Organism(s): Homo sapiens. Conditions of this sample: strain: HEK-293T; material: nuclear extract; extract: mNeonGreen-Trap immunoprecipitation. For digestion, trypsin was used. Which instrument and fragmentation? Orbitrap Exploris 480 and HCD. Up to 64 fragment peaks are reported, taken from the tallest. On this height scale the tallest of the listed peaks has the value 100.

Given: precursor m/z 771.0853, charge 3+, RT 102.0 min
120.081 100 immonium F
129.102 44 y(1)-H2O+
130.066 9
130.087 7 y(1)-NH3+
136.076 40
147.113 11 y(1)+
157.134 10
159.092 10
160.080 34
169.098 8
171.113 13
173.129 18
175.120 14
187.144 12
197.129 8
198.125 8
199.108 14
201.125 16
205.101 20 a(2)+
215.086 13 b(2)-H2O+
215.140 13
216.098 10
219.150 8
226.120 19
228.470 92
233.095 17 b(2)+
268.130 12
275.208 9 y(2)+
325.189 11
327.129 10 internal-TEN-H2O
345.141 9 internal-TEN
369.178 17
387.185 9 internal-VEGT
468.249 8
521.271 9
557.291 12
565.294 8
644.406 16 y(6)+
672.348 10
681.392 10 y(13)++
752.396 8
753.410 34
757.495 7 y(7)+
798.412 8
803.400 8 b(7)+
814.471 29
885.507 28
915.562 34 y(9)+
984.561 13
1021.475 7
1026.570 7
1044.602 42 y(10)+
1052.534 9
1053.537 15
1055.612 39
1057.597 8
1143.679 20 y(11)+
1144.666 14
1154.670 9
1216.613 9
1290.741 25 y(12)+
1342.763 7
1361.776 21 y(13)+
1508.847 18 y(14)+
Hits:
  MTENTLLFAFVEGTLAQAVKK | very strong
Modified residues: none
Theoretical neutral mass: 2310.2294 Da
Bond coverage: 11 of 20
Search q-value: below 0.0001
Protein match: Midasin (MDN1, Q9NU22)